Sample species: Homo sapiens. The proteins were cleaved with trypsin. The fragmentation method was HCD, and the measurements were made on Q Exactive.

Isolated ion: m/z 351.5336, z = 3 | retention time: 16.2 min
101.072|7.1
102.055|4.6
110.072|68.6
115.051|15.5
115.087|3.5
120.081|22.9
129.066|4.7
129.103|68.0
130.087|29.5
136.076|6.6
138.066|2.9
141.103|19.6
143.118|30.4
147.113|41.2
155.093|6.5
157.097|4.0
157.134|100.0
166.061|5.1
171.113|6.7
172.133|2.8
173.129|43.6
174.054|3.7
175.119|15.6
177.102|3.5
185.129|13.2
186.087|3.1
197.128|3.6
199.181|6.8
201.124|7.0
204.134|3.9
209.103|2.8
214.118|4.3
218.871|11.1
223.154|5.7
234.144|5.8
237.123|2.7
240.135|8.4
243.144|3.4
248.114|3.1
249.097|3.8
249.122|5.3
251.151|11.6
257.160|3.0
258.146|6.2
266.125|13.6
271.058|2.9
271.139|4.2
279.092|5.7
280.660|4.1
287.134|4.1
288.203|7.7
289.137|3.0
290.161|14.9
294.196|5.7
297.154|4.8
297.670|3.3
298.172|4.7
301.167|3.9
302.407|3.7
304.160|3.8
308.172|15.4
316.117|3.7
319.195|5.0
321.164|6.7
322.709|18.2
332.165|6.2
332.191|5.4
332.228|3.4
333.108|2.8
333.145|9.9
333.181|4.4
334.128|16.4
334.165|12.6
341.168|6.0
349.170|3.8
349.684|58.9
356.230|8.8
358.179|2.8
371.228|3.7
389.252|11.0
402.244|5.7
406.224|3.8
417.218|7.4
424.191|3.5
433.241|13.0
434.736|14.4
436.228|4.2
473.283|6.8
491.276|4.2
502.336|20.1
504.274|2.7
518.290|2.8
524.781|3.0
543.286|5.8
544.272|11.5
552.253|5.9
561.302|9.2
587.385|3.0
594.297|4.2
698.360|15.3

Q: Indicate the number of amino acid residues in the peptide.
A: Peptide length = 10 residues.

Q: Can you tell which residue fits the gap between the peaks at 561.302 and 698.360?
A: Measured gap 137.058 versus residue mass 137.059: a match to histidine (H).

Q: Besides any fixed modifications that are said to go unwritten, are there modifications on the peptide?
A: Nope.

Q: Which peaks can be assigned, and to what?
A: {"y1": 147.113, "y3": 332.191, "y4": 433.241, "y5": 561.302, "y6": 698.360, "y6++": 349.684, "y7++": 406.224, "y8++": 434.736, "y8+++": 290.161, "y9++": 491.276, "b2": 185.129, "y1-H2O": 129.103, "y1-NH3": 130.087, "y2-H2O": 257.160, "y2-NH3": 258.146, "y5-H2O": 543.286, "y5-NH3": 544.272, "y6-NH3++": 341.168, "a2": 157.134, "int(QTG)": 287.134, "int(GIH)": 308.172, "int(GIHQ)": 436.228, "immonium Q": 101.072, "immonium H": 110.072}

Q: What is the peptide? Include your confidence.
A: ALGIHQTGQK
Probability correct: 99%